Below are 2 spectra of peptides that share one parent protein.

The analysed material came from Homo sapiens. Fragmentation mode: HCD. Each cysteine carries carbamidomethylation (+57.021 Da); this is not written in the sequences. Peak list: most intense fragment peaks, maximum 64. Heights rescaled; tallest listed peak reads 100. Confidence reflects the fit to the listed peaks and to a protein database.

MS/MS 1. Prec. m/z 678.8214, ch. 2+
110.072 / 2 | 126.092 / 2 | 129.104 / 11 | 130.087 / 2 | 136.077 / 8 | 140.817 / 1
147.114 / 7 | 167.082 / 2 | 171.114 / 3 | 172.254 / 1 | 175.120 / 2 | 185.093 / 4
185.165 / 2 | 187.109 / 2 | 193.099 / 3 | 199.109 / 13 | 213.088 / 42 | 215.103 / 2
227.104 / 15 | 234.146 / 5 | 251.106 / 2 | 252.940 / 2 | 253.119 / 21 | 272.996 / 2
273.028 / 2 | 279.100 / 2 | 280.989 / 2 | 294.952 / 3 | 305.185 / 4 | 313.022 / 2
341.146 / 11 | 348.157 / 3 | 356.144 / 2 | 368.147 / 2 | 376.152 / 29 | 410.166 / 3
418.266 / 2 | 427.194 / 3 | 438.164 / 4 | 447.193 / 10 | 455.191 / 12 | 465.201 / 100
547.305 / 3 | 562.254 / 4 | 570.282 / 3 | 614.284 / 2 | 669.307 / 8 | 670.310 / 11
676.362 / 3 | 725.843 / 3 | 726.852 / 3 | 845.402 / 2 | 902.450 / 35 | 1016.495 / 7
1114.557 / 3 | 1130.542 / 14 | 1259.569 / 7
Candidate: PENNPEEELASK
Assignment confidence: confident, 99%
Peak annotations: 129.104 y1-H2O, 130.087 y1-NH3, 147.114 y1, 199.109 a2, 227.104 b2, 234.146 y2, 305.185 y3, 341.146 b3, 356.144 int PEE, 418.266 y4, 427.194 a4, 438.164 b4-NH3, 455.191 b4, 547.305 y5, 669.307 int PEEELA, 670.310 p-NH3(2+), 676.362 y6, 902.450 y8, 1016.495 y9, 1130.542 y10, 1259.569 y11

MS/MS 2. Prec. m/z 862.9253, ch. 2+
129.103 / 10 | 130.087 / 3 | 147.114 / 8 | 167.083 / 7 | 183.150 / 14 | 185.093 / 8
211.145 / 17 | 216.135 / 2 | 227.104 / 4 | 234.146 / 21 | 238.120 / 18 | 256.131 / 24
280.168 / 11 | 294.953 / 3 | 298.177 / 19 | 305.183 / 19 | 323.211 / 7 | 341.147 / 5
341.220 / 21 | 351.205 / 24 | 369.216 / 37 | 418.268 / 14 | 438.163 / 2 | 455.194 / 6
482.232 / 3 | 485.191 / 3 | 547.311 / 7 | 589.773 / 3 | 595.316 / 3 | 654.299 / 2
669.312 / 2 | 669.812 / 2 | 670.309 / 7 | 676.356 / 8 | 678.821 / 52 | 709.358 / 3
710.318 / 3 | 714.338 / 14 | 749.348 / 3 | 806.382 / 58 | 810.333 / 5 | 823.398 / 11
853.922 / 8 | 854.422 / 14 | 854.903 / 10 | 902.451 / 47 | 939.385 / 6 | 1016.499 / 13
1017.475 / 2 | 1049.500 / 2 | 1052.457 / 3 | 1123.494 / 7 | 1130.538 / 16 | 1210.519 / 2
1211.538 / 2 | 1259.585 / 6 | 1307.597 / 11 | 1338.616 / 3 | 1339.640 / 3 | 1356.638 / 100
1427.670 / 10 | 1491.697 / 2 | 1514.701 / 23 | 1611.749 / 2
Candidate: LPSAPENNPEEELASK
Assignment confidence: confident, 99%
Peak annotations: 129.103 y1-H2O, 130.087 y1-NH3, 147.114 y1, 167.083 int PS-H2O, 183.150 a2, 185.093 int PS, 211.145 b2, 216.135 y2-H2O, 227.104 int PE, 234.146 y2, 238.120 int PSA-H2O, 256.131 int PSA, 280.168 b3-H2O, 298.177 b3, 305.183 y3, 341.147 int PEN, 341.220 a4, 351.205 b4-H2O, 369.216 b4, 418.268 y4, 455.194 int PENN, 485.191 int PEEE, 547.311 y5, 595.316 b6, 669.312 int PEEELA, 669.812 y12-H2O(2+), 670.309 y12-NH3(2+), 676.356 y6, 678.821 y12(2+), 709.358 b7, 714.338 y13(2+), 749.348 y14-NH3(2+), 806.382 y15(2+), 823.398 b8, 853.922 p-H2O(2+), 854.422 p-NH3(2+), 902.451 y8, 1016.499 y9, 1049.500 b10, 1130.538 y10, 1259.585 y11, 1307.597 b12, 1338.616 y12-H2O, 1356.638 y12, 1427.670 y13, 1491.697 b14, 1514.701 y14, 1611.749 y15

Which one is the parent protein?
Aurora kinase A (AURKA, O14965).

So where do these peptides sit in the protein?
LPSAPENNPEEELASK (102-117), PENNPEEELASK (106-117).

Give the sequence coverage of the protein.
That is 16 of 403 residues, so 4%.